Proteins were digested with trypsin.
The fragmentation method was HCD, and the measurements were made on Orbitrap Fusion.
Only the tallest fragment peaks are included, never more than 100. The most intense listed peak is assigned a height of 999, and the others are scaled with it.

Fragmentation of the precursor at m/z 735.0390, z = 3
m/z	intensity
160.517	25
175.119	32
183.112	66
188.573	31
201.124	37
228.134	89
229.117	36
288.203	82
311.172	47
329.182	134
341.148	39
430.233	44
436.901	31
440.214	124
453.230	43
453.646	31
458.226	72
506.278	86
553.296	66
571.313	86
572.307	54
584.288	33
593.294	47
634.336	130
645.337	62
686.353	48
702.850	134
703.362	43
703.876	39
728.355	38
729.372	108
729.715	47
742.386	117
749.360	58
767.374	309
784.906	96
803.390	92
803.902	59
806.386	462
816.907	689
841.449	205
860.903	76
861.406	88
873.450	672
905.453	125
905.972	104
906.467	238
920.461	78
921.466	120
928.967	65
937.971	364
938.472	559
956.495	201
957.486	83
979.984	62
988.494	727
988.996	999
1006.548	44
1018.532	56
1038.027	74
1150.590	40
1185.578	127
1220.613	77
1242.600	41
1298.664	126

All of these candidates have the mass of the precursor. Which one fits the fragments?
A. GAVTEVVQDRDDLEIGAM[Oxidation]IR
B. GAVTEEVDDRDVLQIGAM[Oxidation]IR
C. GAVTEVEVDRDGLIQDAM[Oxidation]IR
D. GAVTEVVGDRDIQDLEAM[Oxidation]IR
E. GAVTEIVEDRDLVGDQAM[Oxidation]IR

Candidate E, GAVTEIVEDRDLVGDQAM[Oxidation]IR. In terms of matched b and y ions, the counts are 10 for A, 10 for B, 11 for C, 12 for D and 24 for E.

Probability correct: 99%
Peak annotations:
m/z 175.119: y1
m/z 288.203: y2
m/z 506.278: y4
m/z 634.336: y5
m/z 749.360: y6
m/z 806.386: y7
m/z 905.453: y8
m/z 453.230: y8²⁺
m/z 1018.532: y9
m/z 645.337: y11²⁺
m/z 702.850: y12²⁺
m/z 767.374: y13²⁺
m/z 816.907: y14²⁺
m/z 873.450: y15²⁺
m/z 937.971: y16²⁺
m/z 988.494: y17²⁺
m/z 1038.027: y18²⁺
m/z 228.134: b3
m/z 329.182: b4
m/z 458.226: b5
m/z 571.313: b6
m/z 1185.578: b11
m/z 593.294: b11²⁺
m/z 1298.664: b12
m/z 742.386: y7-CH4SO
m/z 841.449: y8-CH4SO
m/z 784.906: y14-CH4SO²⁺
m/z 905.972: y16-CH4SO²⁺
m/z 928.967: y16-H2O²⁺
m/z 956.495: y17-CH4SO²⁺
m/z 979.984: y17-NH3²⁺
m/z 311.172: b4-H2O
m/z 440.214: b5-H2O
m/z 553.296: b6-H2O
m/z 584.288: b11-H2O²⁺
m/z 430.233: a5
m/z 729.372: parent-NH3³⁺
m/z 183.112: internal-VT-H2O
m/z 201.124: internal-VT
m/z 229.117: internal-VE
m/z 938.472: y16²⁺ isotope
m/z 988.996: y17²⁺ isotope